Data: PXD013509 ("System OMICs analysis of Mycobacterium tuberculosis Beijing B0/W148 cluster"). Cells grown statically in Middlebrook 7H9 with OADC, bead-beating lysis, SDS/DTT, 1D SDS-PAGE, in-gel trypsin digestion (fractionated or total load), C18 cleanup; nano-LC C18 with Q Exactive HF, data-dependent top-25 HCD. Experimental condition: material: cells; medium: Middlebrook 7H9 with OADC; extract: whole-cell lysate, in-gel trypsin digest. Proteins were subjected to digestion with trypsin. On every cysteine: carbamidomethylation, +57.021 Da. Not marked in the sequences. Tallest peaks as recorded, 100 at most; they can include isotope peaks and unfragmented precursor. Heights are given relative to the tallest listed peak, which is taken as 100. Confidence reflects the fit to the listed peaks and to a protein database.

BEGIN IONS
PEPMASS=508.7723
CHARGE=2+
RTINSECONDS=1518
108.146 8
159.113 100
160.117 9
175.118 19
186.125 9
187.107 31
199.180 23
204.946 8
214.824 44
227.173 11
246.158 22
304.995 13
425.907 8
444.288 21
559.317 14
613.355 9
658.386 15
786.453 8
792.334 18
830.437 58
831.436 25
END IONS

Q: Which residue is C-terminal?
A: Arginine [R].

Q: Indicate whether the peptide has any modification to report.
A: The answer is no.

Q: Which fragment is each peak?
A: [(159.113, "a2"), (160.117, "a2+i"), (175.118, "y1"), (187.107, "b2"), (444.288, "y4"), (559.317, "y5"), (658.386, "y6"), (830.437, "y8"), (831.436, "y8+i")]

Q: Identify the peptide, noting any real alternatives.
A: SVGDVDAVVR
P(correct): 99%